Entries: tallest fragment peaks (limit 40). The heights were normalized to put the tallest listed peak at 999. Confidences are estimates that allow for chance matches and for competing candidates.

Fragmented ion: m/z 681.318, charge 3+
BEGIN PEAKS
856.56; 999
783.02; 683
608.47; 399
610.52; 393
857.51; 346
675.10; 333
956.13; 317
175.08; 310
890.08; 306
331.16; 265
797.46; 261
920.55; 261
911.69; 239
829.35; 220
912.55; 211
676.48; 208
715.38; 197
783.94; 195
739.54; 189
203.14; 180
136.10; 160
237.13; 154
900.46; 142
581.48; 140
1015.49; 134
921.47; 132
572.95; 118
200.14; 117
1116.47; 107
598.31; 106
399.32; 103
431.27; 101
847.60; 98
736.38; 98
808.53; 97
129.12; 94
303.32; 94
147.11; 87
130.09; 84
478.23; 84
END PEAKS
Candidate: MAQFSEEGPSELSKDSATK - 99%
Mods: none; Elemental formula: C85H136N22O34S; Theoretical neutral mass: 2040.9310 Da; Intensity explained: 51%; Taxon: Mus musculus
Fragment annotation: y1 (147.11), y7 (736.38), y12^2 (610.52), y13^2 (675.10), y14^2 (739.54), y15^2 (783.02), y16^2 (856.56), y17^2 (920.55), y18^2 (956.13), b2 (203.14), b3 (331.16), b4 (478.23), y1-H2O (129.12), y11-H2O^2 (572.95), y16-H2O^2 (847.60), a2 (175.08)

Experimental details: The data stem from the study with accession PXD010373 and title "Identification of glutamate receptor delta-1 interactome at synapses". The sample comes from Mus musculus. Sample conditions: strain: Swiss; material: brain synaptic membrane fraction; time: postnatal day 15; extract: immunoprecipitation, on-bead tryptic digest. Enzyme: trypsin. The mass spectrometer used was Orbitrap Fusion Lumos, with HCD as the fragmentation method. Expect fragment mass errors of up to 0.5 m/z.